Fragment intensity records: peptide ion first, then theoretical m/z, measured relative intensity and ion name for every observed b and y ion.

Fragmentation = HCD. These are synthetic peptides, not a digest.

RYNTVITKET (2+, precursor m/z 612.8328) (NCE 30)
{553.304, 100} = b9++
{747.415, 64} = b6
{848.462, 55} = b7
{634.331, 27} = b5
{976.557, 23} = b8
{377.203, 15} = y3
{478.251, 13} = y4
{535.262, 7} = b4
{424.735, 6} = b7++
{120.066, 5} = y1
{249.108, 4} = y2
{591.335, 4} = y5
{317.669, 3} = b5++
{488.782, 3} = b8++
{374.211, 2} = b6++

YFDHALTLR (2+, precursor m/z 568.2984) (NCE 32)
{573.372, 100} = y5
{355.719, 83} = y6++
{825.458, 72} = y7
{486.767, 61} = y8++
{413.233, 60} = y7++
{710.431, 52} = y6
{502.335, 51} = y4
{175.119, 28} = y1
{389.251, 23} = y3
{311.139, 13} = b2
{634.262, 12} = b5
{972.526, 12} = y8
{563.225, 11} = b4
{426.166, 8} = b3
{288.203, 6} = y2
{747.346, 5} = b6
{848.394, 2} = b7

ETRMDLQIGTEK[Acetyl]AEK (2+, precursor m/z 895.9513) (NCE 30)
{831.430, 100} = y14++
{987.493, 61} = b8
{804.410, 55} = y7
{633.266, 53} = b5
{874.409, 52} = b7
{1274.604, 50} = b11
{517.298, 40} = y4
{347.193, 39} = y3
{1515.747, 33} = b13
{147.113, 32} = y1
{276.155, 28} = y2
{917.494, 28} = y8
{1158.636, 27} = y10
{1444.710, 21} = b12
{1145.562, 12} = b10
{1044.514, 11} = b9
{646.341, 10} = y5
{747.388, 10} = y6
{387.199, 9} = b3
{1045.552, 8} = y9